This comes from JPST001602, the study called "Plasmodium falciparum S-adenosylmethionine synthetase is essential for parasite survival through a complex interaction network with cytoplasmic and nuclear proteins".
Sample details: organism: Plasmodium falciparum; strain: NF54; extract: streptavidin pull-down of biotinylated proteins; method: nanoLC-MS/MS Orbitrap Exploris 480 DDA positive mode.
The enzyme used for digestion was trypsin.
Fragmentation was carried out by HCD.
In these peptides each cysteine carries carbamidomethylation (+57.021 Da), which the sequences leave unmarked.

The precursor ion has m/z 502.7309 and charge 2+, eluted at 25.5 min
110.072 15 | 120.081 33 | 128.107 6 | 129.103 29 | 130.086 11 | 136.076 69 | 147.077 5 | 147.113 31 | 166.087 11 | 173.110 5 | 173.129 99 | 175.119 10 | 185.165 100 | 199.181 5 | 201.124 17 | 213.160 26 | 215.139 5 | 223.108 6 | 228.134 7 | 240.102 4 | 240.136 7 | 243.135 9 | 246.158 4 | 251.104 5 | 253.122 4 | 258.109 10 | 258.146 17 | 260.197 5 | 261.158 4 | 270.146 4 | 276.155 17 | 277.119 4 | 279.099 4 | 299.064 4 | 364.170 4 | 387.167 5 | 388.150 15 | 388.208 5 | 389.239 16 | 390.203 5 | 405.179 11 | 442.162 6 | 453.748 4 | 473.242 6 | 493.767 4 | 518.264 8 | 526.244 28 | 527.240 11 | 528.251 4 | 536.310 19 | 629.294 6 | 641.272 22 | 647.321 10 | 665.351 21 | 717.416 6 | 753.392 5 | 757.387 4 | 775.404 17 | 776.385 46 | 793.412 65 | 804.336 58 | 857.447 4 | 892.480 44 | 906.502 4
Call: SIYDYMGR
Probability: 0.95
PTMs: none; Share of listed intensity explained: 29%; Cleavages seen: 4 of 7; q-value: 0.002; Neutral mass: 1003.447 Da; Order taken from the database: S1-I2, Y5-G7
Fragment ions:
110.072 15 = ? | 120.081 33 = ? | 128.107 6 = ? | 129.103 29 = ? | 130.086 11 = ? | 136.076 69 = imm Y | 147.077 5 = ? | 147.113 31 = ? | 166.087 11 = ? | 173.110 5 = ? | 173.129 99 = a2+ | 175.119 10 = y1+ | 185.165 100 = ? | 199.181 5 = ? | 201.124 17 = b2+ | 213.160 26 = ? | 215.139 5 = ? | 223.108 6 = ? | 228.134 7 = ? | 240.102 4 = ? | 240.136 7 = ? | 243.135 9 = ? | 246.158 4 = ? | 251.104 5 = ? | 253.122 4 = ? | 258.109 10 = ? | 258.146 17 = ? | 260.197 5 = ? | 261.158 4 = ? | 270.146 4 = ? | 276.155 17 = ? | 277.119 4 = ? | 279.099 4 = ? | 299.064 4 = ? | 364.170 4 = ? | 387.167 5 = ? | 388.150 15 = ? | 388.208 5 = ? | 389.239 16 = ? | 390.203 5 = ? | 405.179 11 = ? | 442.162 6 = int YDY | 453.748 4 = ? | 473.242 6 = ? | 493.767 4 = ? | 518.264 8 = ? | 526.244 28 = y4+ | 527.240 11 = ? | 528.251 4 = ? | 536.310 19 = ? | 629.294 6 = ? | 641.272 22 = y5+ | 647.321 10 = ? | 665.351 21 = ? | 717.416 6 = ? | 753.392 5 = ? | 757.387 4 = ? | 775.404 17 = ? | 776.385 46 = ? | 793.412 65 = ? | 804.336 58 = y6+ | 857.447 4 = ? | 892.480 44 = ? | 906.502 4 = ?